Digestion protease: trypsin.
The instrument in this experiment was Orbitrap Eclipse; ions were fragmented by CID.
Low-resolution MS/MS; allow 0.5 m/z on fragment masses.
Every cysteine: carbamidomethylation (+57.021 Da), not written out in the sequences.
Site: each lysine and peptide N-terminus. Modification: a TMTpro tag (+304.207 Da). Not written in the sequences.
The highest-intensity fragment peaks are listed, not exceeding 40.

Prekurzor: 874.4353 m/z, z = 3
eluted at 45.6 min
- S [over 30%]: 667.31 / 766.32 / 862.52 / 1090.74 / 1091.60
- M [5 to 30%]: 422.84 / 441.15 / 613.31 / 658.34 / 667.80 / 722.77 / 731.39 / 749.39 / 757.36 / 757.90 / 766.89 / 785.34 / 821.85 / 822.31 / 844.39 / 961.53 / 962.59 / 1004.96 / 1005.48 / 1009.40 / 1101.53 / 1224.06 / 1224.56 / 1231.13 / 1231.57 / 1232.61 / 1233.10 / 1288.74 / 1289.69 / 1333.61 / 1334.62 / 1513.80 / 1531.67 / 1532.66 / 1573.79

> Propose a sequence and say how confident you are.
GAGTGTLVEPTPQVSHGDGDHER
Match confidence: 0.99

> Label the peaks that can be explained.
441.15 [y3], 613.31 [y5], 658.34 [y12-H2O^2+], 667.31 [y12^2+], 731.39 [b6-H2O], 749.39 [b6], 757.36 [b13^2+ or y14-H2O^2+], 766.32 [y14^2+], 785.34 [y7], 821.85 [y15-H2O^2+], 862.52 [b7], 961.53 [b8], 962.59 [b8 iso1], 1004.96 [b18^2+], 1009.40 [y9], 1090.74 [b9], 1091.60 [b9 iso1], 1224.06 [b22^2+], 1288.74 [b11], 1289.69 [b11 iso1], 1333.61 [y12], 1334.62 [y12 iso1], 1513.80 [b13], 1531.67 [y14], 1532.66 [y14 iso1]

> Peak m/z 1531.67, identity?
m/z 1531.67 represents y14, namely the last 14 residues (PTPQVSHGDGDHER), charge 1+.